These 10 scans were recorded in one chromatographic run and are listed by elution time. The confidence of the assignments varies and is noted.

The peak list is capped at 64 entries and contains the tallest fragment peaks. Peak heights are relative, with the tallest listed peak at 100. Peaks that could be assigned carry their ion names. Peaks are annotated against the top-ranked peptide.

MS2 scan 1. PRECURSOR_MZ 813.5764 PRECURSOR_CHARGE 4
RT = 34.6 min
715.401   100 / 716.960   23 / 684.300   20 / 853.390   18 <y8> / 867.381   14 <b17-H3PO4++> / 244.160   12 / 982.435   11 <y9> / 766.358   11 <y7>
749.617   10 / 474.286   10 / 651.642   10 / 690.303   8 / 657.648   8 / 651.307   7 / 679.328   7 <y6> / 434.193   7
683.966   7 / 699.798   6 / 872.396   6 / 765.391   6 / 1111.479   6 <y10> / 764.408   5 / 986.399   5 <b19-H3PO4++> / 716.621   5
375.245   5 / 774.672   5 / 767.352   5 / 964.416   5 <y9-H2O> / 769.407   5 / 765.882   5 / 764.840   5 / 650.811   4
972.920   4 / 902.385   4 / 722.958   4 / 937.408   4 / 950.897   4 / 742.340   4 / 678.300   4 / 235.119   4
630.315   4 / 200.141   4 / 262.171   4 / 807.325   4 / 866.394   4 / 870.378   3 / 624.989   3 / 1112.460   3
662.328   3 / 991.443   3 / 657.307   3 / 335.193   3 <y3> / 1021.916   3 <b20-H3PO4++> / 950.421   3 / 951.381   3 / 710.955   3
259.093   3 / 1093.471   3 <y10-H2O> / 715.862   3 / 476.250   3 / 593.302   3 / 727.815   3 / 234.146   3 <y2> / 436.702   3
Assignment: GSLT[+79.9663]PHPAAC[+57.0215]DKDGQTDS[+79.9663]AAEESSSQETSK
Estimated confidence: very low, 35%
Alternative assignments: GSLTPHPAAC[+57.0215]DKDGQT[+79.9663]DS[+79.9663]AAEESSSQETSK - very low, 30%; GS[+79.9663]LTPHPAAC[+57.0215]DKDGQTDS[+79.9663]AAEESSSQETSK - very low, 10%; GSLT[+79.9663]PHPAAC[+57.0215]DKDGQT[+79.9663]DSAAEESSSQETSK - very low, 5%; something unlisted - very low, 20%
The peaks do not settle the modification site.

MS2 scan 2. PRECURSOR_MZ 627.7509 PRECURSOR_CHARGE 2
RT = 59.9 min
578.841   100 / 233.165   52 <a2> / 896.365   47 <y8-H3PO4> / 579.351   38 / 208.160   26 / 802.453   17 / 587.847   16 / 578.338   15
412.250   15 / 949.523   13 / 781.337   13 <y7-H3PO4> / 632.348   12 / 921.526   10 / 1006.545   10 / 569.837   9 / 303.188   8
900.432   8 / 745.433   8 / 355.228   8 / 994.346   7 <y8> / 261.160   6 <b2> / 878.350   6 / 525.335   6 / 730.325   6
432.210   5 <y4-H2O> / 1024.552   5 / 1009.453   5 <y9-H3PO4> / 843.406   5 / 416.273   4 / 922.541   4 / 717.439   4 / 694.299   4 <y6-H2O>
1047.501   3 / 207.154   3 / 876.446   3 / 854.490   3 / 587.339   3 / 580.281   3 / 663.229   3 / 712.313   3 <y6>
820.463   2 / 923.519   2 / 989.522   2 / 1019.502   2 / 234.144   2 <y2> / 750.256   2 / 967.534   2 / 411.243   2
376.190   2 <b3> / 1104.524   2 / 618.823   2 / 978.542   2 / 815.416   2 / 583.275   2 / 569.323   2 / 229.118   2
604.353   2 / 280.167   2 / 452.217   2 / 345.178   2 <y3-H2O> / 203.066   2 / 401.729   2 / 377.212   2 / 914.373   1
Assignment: FIDS[+79.9663]DFSESK
Estimated confidence: medium, 75%
Alternative assignments: FIDSDFS[+79.9663]ESK - very low, 20%
The peaks do not settle the modification site.

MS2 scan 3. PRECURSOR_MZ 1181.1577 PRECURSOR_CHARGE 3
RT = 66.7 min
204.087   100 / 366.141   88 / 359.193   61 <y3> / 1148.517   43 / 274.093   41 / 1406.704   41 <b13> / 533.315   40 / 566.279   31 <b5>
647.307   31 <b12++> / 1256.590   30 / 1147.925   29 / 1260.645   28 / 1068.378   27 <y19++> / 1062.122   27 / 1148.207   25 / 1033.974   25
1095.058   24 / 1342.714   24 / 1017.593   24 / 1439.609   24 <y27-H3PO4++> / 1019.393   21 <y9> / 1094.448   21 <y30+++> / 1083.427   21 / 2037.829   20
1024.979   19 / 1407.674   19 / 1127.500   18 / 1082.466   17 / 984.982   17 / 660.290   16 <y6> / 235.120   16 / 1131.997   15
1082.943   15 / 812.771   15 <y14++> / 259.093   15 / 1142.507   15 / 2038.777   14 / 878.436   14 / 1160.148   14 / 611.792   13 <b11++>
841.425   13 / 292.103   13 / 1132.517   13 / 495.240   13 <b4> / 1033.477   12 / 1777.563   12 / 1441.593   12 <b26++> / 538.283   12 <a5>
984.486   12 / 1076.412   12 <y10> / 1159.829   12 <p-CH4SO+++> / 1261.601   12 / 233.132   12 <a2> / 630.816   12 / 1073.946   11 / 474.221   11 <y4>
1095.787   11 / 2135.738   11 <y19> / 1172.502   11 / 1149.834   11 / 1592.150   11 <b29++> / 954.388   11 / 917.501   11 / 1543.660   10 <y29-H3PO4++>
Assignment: M[+15.9949]LPHAPGVQM[+15.9949]QAIPEDAVHEDS[+79.9663]GDEDGEDPDK
Estimated confidence: fairly high, 90%
Alternative assignments: none in contention

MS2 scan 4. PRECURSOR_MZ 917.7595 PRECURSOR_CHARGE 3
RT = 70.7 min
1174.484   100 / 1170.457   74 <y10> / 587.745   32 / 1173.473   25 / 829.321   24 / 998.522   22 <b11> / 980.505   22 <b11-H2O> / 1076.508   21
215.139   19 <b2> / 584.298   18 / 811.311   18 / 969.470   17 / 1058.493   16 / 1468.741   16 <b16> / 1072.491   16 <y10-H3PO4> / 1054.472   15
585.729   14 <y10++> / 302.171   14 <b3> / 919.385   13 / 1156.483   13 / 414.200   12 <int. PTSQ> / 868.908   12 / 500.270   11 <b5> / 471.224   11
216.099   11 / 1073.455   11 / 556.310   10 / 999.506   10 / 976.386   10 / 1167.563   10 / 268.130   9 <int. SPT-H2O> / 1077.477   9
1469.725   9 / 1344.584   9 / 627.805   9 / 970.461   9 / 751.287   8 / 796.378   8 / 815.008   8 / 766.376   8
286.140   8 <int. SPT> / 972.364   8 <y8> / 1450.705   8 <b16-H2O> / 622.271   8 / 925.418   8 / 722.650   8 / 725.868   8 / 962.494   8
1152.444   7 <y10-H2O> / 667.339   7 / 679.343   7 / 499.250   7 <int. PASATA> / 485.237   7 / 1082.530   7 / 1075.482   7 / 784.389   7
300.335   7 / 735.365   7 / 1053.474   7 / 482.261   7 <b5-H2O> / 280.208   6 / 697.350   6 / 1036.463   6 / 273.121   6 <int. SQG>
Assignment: TLSPTPASATAPTSQGIPTSDEEST[+79.9663]PK
Estimated confidence: low, 50%
Alternative assignments: TLSPTPASATAPTSQGIPTSDEES[+79.9663]TPK - very low, 30%; TLSPTPASATAPTSQGIPTS[+79.9663]DEESTPK - very low, 5%
The peaks do not settle the modification site.

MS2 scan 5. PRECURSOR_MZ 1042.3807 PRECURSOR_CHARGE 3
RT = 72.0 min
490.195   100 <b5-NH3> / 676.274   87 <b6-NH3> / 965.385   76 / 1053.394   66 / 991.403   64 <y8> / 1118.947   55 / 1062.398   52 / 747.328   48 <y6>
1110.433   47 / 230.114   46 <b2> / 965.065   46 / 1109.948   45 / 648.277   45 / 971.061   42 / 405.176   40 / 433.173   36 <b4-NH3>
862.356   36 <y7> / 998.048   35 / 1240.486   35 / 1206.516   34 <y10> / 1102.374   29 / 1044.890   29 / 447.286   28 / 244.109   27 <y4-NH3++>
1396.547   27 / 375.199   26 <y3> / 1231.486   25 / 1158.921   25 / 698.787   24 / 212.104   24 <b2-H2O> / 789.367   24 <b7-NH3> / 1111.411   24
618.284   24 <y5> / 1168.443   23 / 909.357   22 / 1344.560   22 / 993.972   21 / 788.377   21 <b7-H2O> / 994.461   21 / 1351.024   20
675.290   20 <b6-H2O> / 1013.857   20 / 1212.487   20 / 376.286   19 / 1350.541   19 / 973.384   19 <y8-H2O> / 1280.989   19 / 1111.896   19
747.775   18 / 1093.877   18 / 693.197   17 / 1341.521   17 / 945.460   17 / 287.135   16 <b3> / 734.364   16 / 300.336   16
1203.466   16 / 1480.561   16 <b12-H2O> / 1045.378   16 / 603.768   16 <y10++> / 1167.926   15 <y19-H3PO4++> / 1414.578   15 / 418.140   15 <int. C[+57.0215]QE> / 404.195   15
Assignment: QTGYGWIC[+57.0215]QEC[+57.0215]DS[+79.9663]S[+79.9663]SSKEDENEAER
Estimated confidence: very low, 35%
Alternative assignments: QTGYGWIC[+57.0215]QEC[+57.0215]DSS[+79.9663]S[+79.9663]SKEDENEAER - very low, 25%; QTGYGWIC[+57.0215]QEC[+57.0215]DS[+79.9663]SS[+79.9663]SKEDENEAER - very low, 25%; something unlisted - very low, 15%
The peaks do not settle the modification site.

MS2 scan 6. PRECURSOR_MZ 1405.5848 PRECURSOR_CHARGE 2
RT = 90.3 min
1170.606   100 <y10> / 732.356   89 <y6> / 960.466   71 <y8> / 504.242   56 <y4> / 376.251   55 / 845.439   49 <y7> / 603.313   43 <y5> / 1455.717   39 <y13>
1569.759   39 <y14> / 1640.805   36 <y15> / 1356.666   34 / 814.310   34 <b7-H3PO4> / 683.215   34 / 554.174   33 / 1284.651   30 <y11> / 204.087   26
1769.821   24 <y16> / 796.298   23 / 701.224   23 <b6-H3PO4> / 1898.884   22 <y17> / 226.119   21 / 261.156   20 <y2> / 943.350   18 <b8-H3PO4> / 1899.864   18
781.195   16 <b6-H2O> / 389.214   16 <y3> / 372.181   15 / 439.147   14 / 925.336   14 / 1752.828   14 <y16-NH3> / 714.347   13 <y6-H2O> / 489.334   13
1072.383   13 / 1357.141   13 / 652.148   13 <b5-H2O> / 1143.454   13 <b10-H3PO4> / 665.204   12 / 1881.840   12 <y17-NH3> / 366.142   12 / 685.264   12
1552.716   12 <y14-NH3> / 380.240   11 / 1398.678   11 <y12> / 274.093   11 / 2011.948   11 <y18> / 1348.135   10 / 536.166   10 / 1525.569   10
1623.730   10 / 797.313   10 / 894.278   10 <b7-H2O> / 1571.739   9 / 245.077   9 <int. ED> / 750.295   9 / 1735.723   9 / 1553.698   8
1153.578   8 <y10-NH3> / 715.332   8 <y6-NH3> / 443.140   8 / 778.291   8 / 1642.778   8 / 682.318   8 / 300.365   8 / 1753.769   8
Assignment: EES[+79.9663]EDELEEANGNNPIDIEVDQNK
Estimated confidence: high, 99%
Alternative assignments: none in contention

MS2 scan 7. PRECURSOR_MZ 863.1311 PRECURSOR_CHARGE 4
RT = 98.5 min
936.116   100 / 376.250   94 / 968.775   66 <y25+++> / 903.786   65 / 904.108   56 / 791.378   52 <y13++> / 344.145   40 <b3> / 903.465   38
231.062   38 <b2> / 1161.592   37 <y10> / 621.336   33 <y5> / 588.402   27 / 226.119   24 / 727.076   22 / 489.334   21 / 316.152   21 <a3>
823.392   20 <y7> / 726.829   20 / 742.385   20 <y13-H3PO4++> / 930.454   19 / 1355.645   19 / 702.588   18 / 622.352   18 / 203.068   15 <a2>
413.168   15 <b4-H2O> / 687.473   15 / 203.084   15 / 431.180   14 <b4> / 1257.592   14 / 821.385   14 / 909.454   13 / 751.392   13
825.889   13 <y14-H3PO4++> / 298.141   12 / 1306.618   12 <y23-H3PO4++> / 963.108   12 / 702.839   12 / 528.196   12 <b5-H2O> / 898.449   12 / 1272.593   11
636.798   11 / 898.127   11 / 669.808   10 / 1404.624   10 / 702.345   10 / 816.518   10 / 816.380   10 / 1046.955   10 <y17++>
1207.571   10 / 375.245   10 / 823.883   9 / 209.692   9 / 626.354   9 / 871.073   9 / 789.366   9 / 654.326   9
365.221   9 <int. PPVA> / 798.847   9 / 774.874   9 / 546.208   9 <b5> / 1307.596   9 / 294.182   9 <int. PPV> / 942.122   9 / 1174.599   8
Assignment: DDLSDPPVASSC[+57.0215]ISEKS[+79.9663]PRS[+79.9663]PQLSDFGLER
Estimated confidence: fairly high, 90%
Alternative assignments: none in contention

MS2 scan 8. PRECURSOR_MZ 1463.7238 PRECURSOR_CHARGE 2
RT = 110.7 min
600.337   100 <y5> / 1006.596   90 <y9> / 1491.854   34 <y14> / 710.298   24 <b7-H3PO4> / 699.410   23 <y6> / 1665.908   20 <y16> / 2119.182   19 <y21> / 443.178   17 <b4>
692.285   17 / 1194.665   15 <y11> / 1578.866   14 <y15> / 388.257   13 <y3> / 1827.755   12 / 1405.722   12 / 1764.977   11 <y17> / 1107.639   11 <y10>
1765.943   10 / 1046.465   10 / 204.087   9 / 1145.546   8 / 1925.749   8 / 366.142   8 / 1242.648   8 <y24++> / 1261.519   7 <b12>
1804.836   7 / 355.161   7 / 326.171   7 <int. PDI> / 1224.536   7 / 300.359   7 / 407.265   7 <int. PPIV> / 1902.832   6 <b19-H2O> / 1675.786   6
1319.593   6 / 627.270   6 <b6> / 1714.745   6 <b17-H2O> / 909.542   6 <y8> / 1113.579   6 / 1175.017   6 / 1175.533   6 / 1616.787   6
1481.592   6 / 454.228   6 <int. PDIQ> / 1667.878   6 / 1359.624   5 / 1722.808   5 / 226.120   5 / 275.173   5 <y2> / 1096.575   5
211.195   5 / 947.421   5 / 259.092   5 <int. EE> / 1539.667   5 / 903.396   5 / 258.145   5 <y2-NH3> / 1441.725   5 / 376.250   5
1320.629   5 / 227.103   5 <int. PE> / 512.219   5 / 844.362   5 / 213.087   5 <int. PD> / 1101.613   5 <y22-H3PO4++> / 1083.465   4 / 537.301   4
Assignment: SPEEPST[+79.9663]PGTVVSSPSISTPPIVPDIQK
Estimated confidence: fairly high, 90%
Alternative assignments: SPEEPS[+79.9663]TPGTVVSSPSISTPPIVPDIQK - very low, 5%
The peaks do not settle the modification site.

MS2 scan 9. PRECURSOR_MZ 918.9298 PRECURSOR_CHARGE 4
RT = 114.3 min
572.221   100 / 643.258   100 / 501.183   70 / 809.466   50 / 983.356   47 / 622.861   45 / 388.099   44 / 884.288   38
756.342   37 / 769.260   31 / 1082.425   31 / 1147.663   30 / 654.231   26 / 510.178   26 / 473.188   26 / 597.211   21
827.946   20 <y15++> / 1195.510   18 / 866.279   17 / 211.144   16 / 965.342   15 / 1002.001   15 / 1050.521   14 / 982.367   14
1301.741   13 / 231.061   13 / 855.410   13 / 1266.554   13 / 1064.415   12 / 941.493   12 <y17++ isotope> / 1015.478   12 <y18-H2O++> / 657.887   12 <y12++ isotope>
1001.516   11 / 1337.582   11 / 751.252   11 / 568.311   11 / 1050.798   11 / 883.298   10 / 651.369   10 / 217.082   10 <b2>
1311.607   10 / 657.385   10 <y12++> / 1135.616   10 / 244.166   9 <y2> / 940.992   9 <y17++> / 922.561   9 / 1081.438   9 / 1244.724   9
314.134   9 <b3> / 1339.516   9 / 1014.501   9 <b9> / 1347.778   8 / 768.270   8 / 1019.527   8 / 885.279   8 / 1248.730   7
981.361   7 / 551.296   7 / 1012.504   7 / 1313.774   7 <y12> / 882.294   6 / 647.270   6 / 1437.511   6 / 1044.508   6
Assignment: SEPLPTFNQFS[+79.9663]PISS[+79.9663]PEPEDPIKDNGFGIKPK
Estimated confidence: very low, 35%
Alternative assignments: SEPLPTFNQFS[+79.9663]PIS[+79.9663]SPEPEDPIKDNGFGIKPK - very low, 10%; SEPLPTFNQFSPIS[+79.9663]S[+79.9663]PEPEDPIKDNGFGIKPK - very low, 5%; something unlisted - low, 50%
The peaks do not settle the modification site.

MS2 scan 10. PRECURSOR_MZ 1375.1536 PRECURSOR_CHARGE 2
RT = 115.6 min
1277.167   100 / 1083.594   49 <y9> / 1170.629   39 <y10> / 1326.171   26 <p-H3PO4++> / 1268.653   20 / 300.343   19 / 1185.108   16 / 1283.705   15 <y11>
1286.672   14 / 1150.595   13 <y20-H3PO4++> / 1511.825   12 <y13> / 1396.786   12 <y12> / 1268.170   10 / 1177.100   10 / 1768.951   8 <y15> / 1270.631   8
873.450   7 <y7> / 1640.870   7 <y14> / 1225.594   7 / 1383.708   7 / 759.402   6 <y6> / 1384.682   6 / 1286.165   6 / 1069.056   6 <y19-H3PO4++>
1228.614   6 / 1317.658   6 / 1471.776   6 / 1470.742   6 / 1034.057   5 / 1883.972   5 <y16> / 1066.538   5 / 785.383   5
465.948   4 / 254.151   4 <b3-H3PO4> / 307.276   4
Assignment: ALS[+79.9663]YAS[+79.9663]LDKEDLLSPINQNTLQR
Estimated confidence: fairly high, 90%
Alternative assignments: none in contention

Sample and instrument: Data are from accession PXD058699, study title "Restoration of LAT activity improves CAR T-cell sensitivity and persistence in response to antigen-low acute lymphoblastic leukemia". Organism of origin: Homo sapiens. The study asks why CD22BBz CAR T-cells respond poorly to antigen-low leukemia, using SILAC phosphoproteomics. CD22BBz CAR Jurkat cells were co-incubated for 15 minutes with NALM6 cells expressing wild-type or low CD22. Heavy and light CAR-Jurkat cells were mixed per replicate, with label-flip in two of four replicates. The sample: strain: Jurkat (CD22BBz CAR clone) co-incubated with NALM6; material: cells; time: 15 min co-incubation; extract: phosphopeptides (TiO2 and Fe-NTA enrichment); fraction: high pH fraction 6. Protein cleavage by trypsin. How were the spectra acquired? On Q Exactive HF-X, using HCD.